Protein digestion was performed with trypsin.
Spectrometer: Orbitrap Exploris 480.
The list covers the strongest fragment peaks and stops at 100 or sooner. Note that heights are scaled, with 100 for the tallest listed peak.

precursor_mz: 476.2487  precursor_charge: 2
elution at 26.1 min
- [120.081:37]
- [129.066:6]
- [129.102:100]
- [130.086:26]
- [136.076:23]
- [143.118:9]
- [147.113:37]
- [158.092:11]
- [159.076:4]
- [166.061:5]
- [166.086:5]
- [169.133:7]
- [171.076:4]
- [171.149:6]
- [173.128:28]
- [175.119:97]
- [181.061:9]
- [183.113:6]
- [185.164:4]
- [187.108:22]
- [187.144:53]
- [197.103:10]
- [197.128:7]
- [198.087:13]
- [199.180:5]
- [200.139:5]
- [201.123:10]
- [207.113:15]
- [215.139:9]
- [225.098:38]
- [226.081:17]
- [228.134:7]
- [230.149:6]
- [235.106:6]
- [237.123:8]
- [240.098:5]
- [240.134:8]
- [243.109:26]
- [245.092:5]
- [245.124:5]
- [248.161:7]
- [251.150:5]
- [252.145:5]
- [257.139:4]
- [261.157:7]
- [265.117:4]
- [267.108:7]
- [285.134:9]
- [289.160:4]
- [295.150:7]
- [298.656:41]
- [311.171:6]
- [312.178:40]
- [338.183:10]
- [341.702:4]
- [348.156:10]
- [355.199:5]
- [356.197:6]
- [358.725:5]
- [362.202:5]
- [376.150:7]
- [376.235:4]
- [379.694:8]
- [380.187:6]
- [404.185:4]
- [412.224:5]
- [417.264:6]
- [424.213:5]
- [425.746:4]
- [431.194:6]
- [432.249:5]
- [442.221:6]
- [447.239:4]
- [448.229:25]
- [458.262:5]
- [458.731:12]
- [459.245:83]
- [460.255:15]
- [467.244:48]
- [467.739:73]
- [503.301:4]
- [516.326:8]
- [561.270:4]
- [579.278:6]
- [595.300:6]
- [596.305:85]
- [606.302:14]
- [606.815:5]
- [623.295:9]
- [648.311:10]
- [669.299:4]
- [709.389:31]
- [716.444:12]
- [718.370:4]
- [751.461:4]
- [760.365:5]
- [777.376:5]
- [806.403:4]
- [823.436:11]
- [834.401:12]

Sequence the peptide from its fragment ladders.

Precursor at m/z 476.2487 and 2+, hence neutral mass 950.483 Da.

Here is the y series, read from the C-terminus and starting from water plus a proton (19.018):
y1 175.119: +156.101 = R
y2 312.178: +137.059 = H
y3 459.245: +147.067 = F
y4 596.305: +137.060 = H
y5 709.389: +113.084 = L/I
y6 823.436: +114.047 = N
Beyond the last y ion, up to the whole peptide (MH+): 128.05 = Q

Reading from the N-terminal end, the b series starts at a proton (1.007):
b2 243.109: +242.102 = a gap that fits N + Q (order open)
b3 356.197: +113.088 = L/I
b(n) 777.376: +421.179 = a gap (residues unknown)
From the last b ion to the whole peptide (MH+ - H2O): 156.10 = R

QNIHFHR matches; calculated mass 950.483 Da. The steps do not tell L from I, so the letters chosen there are not shown by the ladders.

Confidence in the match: 99%
Fragment matches: [(120.081, "immonium F"), (158.092, "y1-NH3"), (175.119, "y1"), (200.139, "NI-CO internal"), (225.098, "b2-H2O"), (226.081, "b2-NH3"), (228.134, "NI internal"), (243.109, "b2"), (251.150, "IH internal"), (257.139, "HF-CO internal"), (285.134, "HF internal"), (295.150, "y2-NH3"), (298.656, "y4(2+)"), (312.178, "y2"), (338.183, "b3-H2O"), (355.199, "y5(2+)"), (356.197, "b3"), (380.187, "b6-H2O(2+)"), (412.224, "y6(2+)"), (442.221, "y3-NH3"), (459.245, "y3"), (467.244, "p-H2O(2+)"), (467.739, "p-NH3(2+)"), (579.278, "y4-NH3"), (596.305, "y4"), (623.295, "b5-NH3"), (709.389, "y5"), (777.376, "b6"), (806.403, "y6-NH3"), (823.436, "y6")]